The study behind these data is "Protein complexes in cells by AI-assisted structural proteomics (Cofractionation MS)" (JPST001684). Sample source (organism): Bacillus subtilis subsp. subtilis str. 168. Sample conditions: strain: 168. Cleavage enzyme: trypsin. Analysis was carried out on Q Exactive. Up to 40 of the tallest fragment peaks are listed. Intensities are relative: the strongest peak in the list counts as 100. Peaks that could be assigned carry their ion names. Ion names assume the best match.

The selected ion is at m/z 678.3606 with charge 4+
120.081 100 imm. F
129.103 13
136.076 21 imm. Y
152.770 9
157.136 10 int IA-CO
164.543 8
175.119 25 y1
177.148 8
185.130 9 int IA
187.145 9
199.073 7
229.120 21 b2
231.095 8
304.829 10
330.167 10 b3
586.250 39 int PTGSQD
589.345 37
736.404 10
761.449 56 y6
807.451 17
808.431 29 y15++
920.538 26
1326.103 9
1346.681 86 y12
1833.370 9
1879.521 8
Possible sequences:
#1 LDTIASFFSIGVIPTGSQDPYGLRR	90%
PTMs: none | Monoisotopic mass: 2709.4126 Da | Matched intensity: 68% | Bonds covered: 6 of 24 | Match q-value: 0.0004 | Protein's organism: Bacillus subtilis | Residues the ladder does not order: L1-D2, I4-I10, G11-I13, P14-D19, P20-R24